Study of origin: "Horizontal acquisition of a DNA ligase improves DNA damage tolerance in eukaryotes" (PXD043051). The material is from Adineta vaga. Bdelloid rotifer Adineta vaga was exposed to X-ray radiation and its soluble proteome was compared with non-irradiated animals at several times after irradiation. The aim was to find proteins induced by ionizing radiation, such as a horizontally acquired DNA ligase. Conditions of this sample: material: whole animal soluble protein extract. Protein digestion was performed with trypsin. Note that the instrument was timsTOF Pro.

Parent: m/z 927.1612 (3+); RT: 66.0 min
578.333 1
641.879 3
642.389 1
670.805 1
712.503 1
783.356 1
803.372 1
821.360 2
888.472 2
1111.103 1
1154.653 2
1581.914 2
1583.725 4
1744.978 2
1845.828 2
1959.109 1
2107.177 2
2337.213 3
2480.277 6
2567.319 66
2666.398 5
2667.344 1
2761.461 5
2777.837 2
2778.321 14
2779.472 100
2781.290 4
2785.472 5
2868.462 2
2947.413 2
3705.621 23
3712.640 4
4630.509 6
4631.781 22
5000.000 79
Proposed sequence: LVSGSDDFTLYLWKPETDKKPLAR 0.90
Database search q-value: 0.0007 | Observed mass: 2778.462 Da | Order not fixed by the main ion series: G4-D6, D7-F8, T9-L10, L12-W13, P15-R24
Explained peaks: y11++ 641.879, y18++ 1111.103, y10 1154.653, y13 1581.914, y14 1744.978, y16 1959.109, y21 2480.277, y22 2567.319, y23 2666.398, prec 2779.472